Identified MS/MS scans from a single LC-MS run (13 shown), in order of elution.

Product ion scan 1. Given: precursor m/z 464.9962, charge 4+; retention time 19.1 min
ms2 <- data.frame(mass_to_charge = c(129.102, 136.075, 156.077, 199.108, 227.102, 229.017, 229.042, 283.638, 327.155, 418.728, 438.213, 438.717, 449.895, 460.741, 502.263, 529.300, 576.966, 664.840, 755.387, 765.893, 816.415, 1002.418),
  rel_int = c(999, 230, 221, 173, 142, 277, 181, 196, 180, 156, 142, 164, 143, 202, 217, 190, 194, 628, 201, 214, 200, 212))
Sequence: KPTTTPEVKAARGEEKD (high)
Modifications: none; Calculated mass: 1855.9640 Da; Explained intensity: 49%; Species: Homo sapiens
Annotation: 438.213 (y8++) | 502.263 (y9++) | 664.840 (y12++) | 765.893 (y14++) | 816.415 (y15++) | 576.966 (y16+++) | 529.300 (b5) | 755.387 (b7) | 418.728 (b8-H2O++) | 460.741 (prec-NH3++++) | 199.108 (internal-PT) | 227.102 (internal-PE)

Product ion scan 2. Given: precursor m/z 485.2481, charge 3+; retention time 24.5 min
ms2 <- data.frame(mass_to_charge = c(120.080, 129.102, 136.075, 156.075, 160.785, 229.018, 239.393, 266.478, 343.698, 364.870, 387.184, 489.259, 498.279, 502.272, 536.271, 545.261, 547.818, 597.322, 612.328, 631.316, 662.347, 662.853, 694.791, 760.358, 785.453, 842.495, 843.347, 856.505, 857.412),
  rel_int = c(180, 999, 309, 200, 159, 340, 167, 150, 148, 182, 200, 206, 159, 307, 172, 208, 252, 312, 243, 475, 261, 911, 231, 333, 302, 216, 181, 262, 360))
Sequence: KEEPLPEEQRQA (high)
Modifications: none; Calculated mass: 1452.7209 Da; Explained intensity: 24%; Species: Homo sapiens
Annotation: 502.272 (y4) | 631.316 (y5) | 760.358 (y6) | 857.412 (y7) | 387.184 (b3) | 597.322 (b5)

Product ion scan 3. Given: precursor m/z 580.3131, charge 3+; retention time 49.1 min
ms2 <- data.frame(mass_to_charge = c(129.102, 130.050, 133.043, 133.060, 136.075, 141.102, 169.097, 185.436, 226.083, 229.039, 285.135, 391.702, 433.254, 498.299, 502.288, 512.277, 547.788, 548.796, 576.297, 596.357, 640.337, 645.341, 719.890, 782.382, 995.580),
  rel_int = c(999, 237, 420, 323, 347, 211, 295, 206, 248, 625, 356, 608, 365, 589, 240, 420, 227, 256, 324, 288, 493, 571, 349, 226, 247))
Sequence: KALELRGVQPVSC(cam)PAN (high)
Modifications: carbamidomethylation on C13; Calculated mass: 1737.9196 Da; Explained intensity: 23%; Species: Homo sapiens
Annotation: 133.060 (y1) | 995.580 (b9) | 498.299 (b9++) | 596.357 (b11++) | 719.890 (b13++) | 133.043 (immonium C(cam))

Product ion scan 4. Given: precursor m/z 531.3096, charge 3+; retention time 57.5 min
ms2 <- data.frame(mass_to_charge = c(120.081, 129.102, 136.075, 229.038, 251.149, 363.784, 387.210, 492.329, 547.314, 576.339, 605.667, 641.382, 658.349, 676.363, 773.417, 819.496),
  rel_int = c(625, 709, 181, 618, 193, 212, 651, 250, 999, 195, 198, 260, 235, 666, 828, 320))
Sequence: KHLLLVDPEGTIRT (high)
Modifications: none; Calculated mass: 1590.9093 Da; Explained intensity: 58%; Species: Homo sapiens
Annotation: 547.314 (y5) | 676.363 (y6) | 773.417 (y7) | 387.210 (y7++) | 492.329 (b4) | 819.496 (b7) | 658.349 (y6-H2O) | 251.149 (internal-HL)

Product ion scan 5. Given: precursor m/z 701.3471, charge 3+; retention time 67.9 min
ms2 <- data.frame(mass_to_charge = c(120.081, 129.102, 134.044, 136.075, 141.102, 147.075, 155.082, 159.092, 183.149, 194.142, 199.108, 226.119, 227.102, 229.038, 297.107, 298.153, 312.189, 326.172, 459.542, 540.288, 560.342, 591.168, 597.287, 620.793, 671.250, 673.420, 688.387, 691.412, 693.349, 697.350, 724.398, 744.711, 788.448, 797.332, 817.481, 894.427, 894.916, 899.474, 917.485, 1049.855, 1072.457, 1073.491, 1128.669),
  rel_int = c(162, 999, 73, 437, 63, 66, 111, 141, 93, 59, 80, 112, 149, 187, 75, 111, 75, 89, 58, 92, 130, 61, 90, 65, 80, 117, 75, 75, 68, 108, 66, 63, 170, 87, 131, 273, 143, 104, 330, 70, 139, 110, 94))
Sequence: KWPEVDDDSIEDLGEVKK (high)
Modifications: none; Calculated mass: 2101.0215 Da; Explained intensity: 46%; Species: Homo sapiens
Annotation: 560.342 (y5) | 673.420 (y6) | 788.448 (y7) | 917.485 (y8) | 894.427 (y16++) | 1072.457 (b9) | 129.102 (y1-H2O) | 899.474 (y8-H2O) | 298.153 (b2-NH3) | 326.172 (internal-PEV) | 671.250 (internal-PEVDDD) | 159.092 (immonium W)

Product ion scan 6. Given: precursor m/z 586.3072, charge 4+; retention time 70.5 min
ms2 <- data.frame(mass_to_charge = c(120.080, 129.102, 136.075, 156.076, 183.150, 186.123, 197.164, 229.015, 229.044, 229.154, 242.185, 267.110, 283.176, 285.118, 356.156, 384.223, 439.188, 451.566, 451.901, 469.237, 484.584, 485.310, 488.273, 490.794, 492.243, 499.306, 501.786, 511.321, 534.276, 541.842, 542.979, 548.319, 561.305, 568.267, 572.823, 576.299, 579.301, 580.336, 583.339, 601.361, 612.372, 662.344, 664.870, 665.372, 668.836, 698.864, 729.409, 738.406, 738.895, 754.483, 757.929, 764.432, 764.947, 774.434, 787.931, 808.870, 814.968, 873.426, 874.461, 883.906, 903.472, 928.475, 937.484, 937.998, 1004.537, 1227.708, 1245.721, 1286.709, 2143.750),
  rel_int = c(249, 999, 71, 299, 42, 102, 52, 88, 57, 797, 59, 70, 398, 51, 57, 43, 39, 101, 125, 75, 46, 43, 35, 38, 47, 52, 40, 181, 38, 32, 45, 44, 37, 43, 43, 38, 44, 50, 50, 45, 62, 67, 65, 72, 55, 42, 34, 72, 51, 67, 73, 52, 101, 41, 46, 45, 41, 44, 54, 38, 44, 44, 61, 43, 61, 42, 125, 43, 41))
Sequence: KKDIIKFLQEHGSDSFLAEH (high)
Modifications: none; Calculated mass: 2341.2066 Da; Explained intensity: 32%; Species: Homo sapiens
Annotation: 156.076 (y1) | 285.118 (y2) | 356.156 (y3) | 469.237 (y4) | 808.870 (y14++) | 129.102 (b2++) | 485.310 (b4) | 576.299 (b15+++) | 937.484 (b16++) | 267.110 (y2-H2O) | 928.475 (b16-H2O++) | 120.080 (immonium F)
Another precursor seems to contribute: KLTIQGLKDFTPGKPL (3+, m/z 586.02): 229.154 (y2) | 242.185 (b2) | 511.321 (y5) | 612.372 (y6) | 754.483 (b7) | 874.461 (y8) | 1245.721 (b11)

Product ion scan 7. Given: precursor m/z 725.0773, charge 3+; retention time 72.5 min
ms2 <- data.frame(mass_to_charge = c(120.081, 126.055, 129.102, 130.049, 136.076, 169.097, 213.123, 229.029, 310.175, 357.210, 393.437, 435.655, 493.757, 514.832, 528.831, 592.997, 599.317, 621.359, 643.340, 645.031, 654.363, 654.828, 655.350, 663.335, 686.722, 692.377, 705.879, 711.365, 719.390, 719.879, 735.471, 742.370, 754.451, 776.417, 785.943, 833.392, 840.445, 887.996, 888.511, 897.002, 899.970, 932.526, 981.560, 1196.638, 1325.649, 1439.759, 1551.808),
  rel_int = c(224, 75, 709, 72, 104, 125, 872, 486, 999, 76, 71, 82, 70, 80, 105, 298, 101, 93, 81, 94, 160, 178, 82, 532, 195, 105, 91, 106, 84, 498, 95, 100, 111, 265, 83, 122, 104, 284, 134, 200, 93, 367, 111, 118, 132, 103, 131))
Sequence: KDIIRQPSEEEIIKLAPPP (very high)
Modifications: none; Calculated mass: 2172.2154 Da; Explained intensity: 55%; Species: Homo sapiens
Annotation: 213.123 (y2) | 310.175 (y3) | 735.471 (y7) | 357.210 (b3) | 754.451 (b6) | 1196.638 (b10) | 1325.649 (b11) | 663.335 (b11++) | 719.879 (b12++) | 1551.808 (b13) | 776.417 (b13++) | 897.002 (b15++) | 932.526 (b16++) | 654.828 (b11-NH3++) | 711.365 (b12-NH3++) | 887.996 (b15-H2O++) | 719.390 (prec-NH3+++) | 169.097 (internal-AP)

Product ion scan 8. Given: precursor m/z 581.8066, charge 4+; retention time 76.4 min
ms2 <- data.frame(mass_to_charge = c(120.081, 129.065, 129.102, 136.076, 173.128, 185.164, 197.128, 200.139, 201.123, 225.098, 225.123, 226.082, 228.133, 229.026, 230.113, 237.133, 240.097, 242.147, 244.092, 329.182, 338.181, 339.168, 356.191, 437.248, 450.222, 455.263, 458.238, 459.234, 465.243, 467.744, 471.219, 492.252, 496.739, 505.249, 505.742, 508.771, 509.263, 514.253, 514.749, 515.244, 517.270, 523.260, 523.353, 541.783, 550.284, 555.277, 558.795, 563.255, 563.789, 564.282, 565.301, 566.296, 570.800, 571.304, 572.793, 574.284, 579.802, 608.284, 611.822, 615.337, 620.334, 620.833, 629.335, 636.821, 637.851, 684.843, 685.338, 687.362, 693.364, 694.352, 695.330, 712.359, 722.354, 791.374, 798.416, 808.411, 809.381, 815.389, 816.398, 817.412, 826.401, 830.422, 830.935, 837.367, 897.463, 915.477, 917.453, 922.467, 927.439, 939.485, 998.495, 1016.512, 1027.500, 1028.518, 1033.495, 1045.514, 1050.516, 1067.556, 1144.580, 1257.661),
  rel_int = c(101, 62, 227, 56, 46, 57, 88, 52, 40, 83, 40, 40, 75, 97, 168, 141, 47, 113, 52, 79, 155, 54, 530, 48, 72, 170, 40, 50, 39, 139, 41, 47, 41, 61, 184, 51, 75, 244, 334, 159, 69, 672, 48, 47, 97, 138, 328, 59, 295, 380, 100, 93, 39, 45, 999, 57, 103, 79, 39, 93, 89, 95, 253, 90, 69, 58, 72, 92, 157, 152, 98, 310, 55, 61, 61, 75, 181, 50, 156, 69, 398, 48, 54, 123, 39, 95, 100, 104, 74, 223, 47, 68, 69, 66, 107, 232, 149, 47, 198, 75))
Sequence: KSDKDLETQVIQLNEQVHSL (very high)
Modifications: none; Calculated mass: 2323.2020 Da; Explained intensity: 64%; Species: Homo sapiens
Annotation: 356.191 (y3) | 455.263 (y4) | 228.133 (y4++) | 712.359 (y6) | 826.401 (y7) | 939.485 (y8) | 574.284 (b5) | 687.362 (b6) | 917.453 (b8) | 459.234 (b8++) | 1045.514 (b9) | 523.260 (b9++) | 1144.580 (b10) | 572.793 (b10++) | 1257.661 (b11) | 629.335 (b11++) | 693.364 (b12++) | 201.123 (y2-H2O) | 338.181 (y3-H2O) | 437.248 (y4-H2O) | 565.301 (y5-H2O) | 566.296 (y5-NH3) | 694.352 (y6-H2O) | 695.330 (y6-NH3) | 809.381 (y7-NH3) | 922.467 (y8-NH3) | 1050.516 (y9-NH3) | 450.222 (b8-H2O++) | 1027.500 (b9-H2O) | 514.253 (b9-H2O++) | 514.749 (b9-NH3++) | 563.789 (b10-H2O++) | 564.282 (b10-NH3++) | 620.334 (b11-H2O++) | 798.416 (b14-NH3++) | 225.098 (internal-HS) | 226.082 (internal-NE-H2O) | 230.113 (internal-TQ) | 237.133 (internal-VH) | 242.147 (internal-IQ) | 244.092 (internal-NE) | 329.182 (internal-TQV) | 471.219 (internal-NEQV) | 620.833 (b11-H2O++ isotope)

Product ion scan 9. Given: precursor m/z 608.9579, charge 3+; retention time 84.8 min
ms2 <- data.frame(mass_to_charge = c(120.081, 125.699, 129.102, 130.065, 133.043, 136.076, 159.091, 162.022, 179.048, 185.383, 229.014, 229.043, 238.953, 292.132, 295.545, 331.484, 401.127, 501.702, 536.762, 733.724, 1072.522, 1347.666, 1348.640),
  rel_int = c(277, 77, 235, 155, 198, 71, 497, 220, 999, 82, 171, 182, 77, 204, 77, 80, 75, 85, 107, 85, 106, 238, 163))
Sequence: KRSEVEEVDFAGWLC(cam) (high)
Modifications: carbamidomethylation on C15; Calculated mass: 1823.8512 Da; Explained intensity: 54%; Species: Homo sapiens
Annotation: 179.048 (y1) | 292.132 (y2) | 1072.522 (b9) | 536.762 (b9++) | 120.081 (immonium F) | 133.043 (immonium C(cam)) | 159.091 (immonium W)

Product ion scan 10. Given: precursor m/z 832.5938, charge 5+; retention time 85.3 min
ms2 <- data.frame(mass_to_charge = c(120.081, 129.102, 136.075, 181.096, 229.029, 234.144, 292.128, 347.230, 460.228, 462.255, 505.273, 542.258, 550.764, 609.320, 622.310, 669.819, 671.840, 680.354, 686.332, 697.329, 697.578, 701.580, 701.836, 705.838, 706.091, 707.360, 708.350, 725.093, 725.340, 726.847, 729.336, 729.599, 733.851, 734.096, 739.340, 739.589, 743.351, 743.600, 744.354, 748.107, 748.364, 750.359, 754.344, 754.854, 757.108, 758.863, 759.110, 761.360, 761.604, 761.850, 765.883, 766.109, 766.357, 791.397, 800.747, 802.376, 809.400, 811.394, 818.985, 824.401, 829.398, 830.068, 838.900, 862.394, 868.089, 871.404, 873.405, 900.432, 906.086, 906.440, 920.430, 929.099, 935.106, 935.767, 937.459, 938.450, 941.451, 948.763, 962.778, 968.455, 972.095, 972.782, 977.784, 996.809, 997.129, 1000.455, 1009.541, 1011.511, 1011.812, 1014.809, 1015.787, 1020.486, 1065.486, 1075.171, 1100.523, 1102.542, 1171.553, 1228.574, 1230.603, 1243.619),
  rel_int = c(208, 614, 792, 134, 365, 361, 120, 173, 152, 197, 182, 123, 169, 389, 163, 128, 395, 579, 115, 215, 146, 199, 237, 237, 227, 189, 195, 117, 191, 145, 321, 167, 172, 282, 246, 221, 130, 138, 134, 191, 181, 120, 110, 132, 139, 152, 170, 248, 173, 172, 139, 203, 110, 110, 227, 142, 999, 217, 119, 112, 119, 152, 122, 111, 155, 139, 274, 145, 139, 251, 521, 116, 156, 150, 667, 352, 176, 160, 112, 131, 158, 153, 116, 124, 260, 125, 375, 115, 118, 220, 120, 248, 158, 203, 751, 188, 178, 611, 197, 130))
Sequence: KGDYFRYLAEVAC(cam)GDDRKQTIDNSQGAYQEAFDISK (very high)
Modifications: carbamidomethylation on C13; Calculated mass: 4157.9389 Da; Explained intensity: 47%; Species: Homo sapiens
Annotation: 234.144 (y2) | 347.230 (y3) | 462.255 (y4) | 609.320 (y5) | 680.354 (y6) | 809.400 (y7) | 937.459 (y8) | 1100.523 (y9) | 550.764 (y9++) | 1171.553 (y10) | 1228.574 (y11) | 972.782 (y26+++) | 1015.787 (y27+++) | 1243.619 (b10) | 622.310 (b10++) | 671.840 (b11++) | 707.360 (b12++) | 873.405 (b15++) | 868.089 (b22+++) | 906.086 (b23+++) | 935.106 (b24+++) | 977.784 (b25+++) | 996.809 (b26+++) | 1020.486 (b27+++) | 129.102 (y1-H2O) | 791.397 (y7-H2O) | 920.430 (y8-NH3) | 460.228 (y8-H2O++) | 542.258 (y9-NH3++) | 669.819 (y12-H2O++) | 750.359 (b6-NH3) | 1000.455 (b17-NH3++) | 292.128 (internal-YQ) | 120.081 (immonium F) | 136.075 (immonium Y)

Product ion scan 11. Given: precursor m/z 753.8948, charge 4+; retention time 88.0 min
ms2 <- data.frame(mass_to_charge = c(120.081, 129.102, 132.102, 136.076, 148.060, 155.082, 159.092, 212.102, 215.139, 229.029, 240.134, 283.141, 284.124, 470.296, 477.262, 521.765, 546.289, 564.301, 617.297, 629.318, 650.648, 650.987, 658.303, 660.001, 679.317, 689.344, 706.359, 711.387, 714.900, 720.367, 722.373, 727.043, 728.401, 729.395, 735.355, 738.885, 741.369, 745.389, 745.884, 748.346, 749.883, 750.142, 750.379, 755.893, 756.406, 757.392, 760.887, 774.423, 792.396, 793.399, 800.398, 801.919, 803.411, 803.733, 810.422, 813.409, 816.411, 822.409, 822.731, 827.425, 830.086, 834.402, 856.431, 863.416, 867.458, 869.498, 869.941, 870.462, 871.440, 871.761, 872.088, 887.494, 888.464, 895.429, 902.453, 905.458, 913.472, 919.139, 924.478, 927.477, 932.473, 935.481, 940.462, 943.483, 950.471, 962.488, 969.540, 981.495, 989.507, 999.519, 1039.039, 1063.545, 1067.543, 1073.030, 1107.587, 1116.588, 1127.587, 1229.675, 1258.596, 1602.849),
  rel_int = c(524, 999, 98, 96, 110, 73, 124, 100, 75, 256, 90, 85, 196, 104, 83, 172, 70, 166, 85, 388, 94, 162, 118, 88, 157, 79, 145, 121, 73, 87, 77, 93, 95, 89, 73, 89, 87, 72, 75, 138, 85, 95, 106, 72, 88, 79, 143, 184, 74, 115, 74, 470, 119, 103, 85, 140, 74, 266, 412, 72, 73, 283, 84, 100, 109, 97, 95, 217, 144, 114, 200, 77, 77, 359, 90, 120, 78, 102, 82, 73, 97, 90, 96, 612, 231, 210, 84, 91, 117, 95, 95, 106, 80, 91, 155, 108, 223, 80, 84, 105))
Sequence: KELVKAAEEEPGEPFEIVERVKEDLE (high)
Modifications: none; Calculated mass: 3011.5339 Da; Explained intensity: 31%; Species: Homo sapiens
Annotation: 148.060 (y1) | 888.464 (y7) | 1116.588 (y9) | 1229.675 (y10) | 1602.849 (y13) | 801.919 (y13++) | 943.483 (y16++) | 629.318 (y16+++) | 919.139 (y24+++) | 470.296 (b4) | 869.498 (b8) | 1127.587 (b10) | 564.301 (b10++) | 870.462 (y7-H2O) | 871.440 (y7-NH3) | 999.519 (y8-H2O) | 793.399 (y13-NH3++) | 240.134 (b2-H2O) | 745.389 (b14-H2O++) | 745.884 (b14-NH3++) | 940.462 (b17-NH3++) | 989.507 (b18-H2O++) | 284.124 (internal-EPG) | 120.081 (immonium F)
Another precursor seems to contribute: KVADALTNAVAHVDDM(ox)PNALSALSDLHAH (4+, m/z 753.87): 679.317 (y6) | 792.396 (y7) | 950.471 (y9) | 1063.545 (y10)

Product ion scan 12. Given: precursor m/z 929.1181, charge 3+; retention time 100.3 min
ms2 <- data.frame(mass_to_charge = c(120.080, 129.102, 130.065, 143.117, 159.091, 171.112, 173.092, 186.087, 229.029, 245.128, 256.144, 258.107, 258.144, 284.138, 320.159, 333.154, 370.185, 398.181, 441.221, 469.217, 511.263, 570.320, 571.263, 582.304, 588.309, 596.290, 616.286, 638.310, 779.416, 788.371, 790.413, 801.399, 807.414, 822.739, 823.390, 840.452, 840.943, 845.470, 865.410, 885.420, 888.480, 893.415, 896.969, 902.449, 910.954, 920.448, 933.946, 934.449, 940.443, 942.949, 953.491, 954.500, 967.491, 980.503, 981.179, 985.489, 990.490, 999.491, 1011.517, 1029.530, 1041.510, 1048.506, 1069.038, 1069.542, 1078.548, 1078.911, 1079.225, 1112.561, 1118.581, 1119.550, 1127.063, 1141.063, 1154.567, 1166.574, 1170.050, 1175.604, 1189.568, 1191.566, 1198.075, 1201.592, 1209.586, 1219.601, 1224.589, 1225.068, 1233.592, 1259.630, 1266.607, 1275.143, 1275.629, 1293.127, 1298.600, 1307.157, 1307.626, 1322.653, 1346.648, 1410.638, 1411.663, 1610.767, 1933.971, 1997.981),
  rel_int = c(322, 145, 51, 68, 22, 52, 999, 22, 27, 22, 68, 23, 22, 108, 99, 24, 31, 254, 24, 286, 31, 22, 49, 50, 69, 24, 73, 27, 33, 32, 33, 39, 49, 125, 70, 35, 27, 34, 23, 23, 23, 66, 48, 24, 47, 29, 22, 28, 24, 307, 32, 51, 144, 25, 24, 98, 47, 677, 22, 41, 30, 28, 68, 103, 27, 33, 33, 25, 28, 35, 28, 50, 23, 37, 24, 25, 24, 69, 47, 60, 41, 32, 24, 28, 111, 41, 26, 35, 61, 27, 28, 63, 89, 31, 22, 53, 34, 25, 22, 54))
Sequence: KTSASIGSLC(cam)ADARM(ox)YGVLPWNAFPG (high)
Modifications: carbamidomethylation on C10 and oxidation on M15; Calculated mass: 2784.3364 Da; Explained intensity: 60%; Species: Homo sapiens
Annotation: 173.092 (y2) | 320.159 (y3) | 788.371 (y7) | 845.470 (b9) | 1191.566 (b12) | 596.290 (b12++) | 893.415 (b17++) | 942.949 (b18++) | 1997.981 (b19) | 999.491 (b19++) | 1141.063 (b21++) | 1198.075 (b22++) | 1233.592 (b23++) | 570.320 (b6-H2O) | 933.946 (b18-H2O++) | 1933.971 (b19-CH4SO) | 990.490 (b19-H2O++) | 1189.568 (b22-NH3++) | 1224.589 (b23-H2O++) | 1346.648 (b25-H2O++) | 143.117 (internal-IG-CO) | 171.112 (internal-IG) | 186.087 (internal-NA) | 245.128 (internal-FP) | 256.144 (internal-PW-CO) | 258.107 (internal-ADA) | 258.144 (internal-SIG) | 284.138 (internal-PW) | 333.154 (internal-NAF) | 398.181 (internal-PWN) | 469.217 (internal-PWNA) | 511.263 (internal-LPWN) | 616.286 (internal-PWNAF) | 120.080 (immonium F) | 159.091 (immonium W) | 934.449 (b18-H2O++ isotope)

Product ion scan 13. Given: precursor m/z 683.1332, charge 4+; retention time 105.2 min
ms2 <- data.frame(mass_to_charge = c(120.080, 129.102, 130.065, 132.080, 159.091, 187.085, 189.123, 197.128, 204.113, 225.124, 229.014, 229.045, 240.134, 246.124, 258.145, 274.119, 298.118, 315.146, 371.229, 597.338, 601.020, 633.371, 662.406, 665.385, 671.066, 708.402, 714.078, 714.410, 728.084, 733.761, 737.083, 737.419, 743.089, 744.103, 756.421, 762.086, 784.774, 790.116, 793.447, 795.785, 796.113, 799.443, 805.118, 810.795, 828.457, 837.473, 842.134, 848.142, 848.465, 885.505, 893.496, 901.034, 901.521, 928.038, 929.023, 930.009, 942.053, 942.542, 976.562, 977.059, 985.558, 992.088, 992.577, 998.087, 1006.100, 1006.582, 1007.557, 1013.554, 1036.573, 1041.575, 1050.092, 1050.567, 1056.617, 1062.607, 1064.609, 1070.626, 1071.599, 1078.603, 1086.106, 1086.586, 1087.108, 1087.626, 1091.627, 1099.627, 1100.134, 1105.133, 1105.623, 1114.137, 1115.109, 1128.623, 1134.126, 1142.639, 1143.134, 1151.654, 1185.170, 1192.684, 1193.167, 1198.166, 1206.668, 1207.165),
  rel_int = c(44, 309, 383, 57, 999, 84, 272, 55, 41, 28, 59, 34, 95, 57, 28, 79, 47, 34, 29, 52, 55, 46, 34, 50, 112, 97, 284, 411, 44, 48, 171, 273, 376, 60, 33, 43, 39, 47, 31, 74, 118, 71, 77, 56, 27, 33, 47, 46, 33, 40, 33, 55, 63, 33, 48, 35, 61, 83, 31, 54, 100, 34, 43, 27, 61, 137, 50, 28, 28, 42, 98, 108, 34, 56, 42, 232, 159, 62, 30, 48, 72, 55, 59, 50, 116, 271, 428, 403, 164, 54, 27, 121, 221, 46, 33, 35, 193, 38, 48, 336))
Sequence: KELALGQDRILIRFFPLESWQIG (high)
Modifications: none; Calculated mass: 2728.5065 Da; Explained intensity: 49%; Species: Homo sapiens
Annotation: 189.123 (y2) | 258.145 (b2) | 371.229 (b3) | 901.034 (b15++) | 601.020 (b15+++) | 633.371 (b16+++) | 1006.100 (b17++) | 671.066 (b17+++) | 1070.626 (b18++) | 714.078 (b18+++) | 1114.137 (b19++) | 743.089 (b19+++) | 1207.165 (b20++) | 805.118 (b20+++) | 885.505 (b22+++) | 929.023 (y15-H2O++) | 1050.567 (y17-H2O++) | 240.134 (b2-H2O) | 1105.133 (b19-H2O++) | 1105.623 (b19-NH3++) | 1198.166 (b20-H2O++) | 246.124 (internal-SW-CO) | 274.119 (internal-SW) | 315.146 (internal-WQ) | 120.080 (immonium F) | 159.091 (immonium W) | 714.410 (b18+++ isotope)

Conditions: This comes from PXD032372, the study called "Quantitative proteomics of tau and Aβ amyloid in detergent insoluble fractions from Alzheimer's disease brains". The sample was sourced from Homo sapiens. Peptides were produced with Lys-N as the protease. Fragmentation: HCD; instrument: Orbitrap Eclipse.